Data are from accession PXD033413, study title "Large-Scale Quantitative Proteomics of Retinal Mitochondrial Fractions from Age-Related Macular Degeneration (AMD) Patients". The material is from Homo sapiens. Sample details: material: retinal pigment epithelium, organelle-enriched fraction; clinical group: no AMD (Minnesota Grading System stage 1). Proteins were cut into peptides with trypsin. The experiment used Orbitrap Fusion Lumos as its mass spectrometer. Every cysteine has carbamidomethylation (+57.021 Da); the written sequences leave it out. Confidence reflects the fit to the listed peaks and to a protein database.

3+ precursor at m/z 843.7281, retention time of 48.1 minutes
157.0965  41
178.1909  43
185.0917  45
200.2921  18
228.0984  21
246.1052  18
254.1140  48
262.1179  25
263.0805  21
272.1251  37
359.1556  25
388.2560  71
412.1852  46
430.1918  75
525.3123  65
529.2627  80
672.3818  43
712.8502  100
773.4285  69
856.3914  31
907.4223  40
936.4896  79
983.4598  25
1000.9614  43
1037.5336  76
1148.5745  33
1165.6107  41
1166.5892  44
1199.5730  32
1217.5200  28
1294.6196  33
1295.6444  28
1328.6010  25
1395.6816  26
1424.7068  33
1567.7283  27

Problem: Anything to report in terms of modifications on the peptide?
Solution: No reportable modification.

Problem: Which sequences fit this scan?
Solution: PSSSAVSTTGSGDTEQTYTFHGALK, confident

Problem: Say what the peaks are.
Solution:
b6	529.2627
y8	936.4896
y9	1037.5336
b5	430.1918
y4	388.2560
y7	773.4285
y5	525.3123
b3-H2O	254.1140
b5-H2O	412.1852
b2	185.0917
y19^2+	1000.9614
y6	672.3818
a2	157.0965
y10	1165.6107
b3	272.1251
y11	1294.6196
y10-NH3	1148.5745
y16^2+	856.3914
b14-H2O	1217.5200
y14	1567.7283
y12	1395.6816
b4	359.1556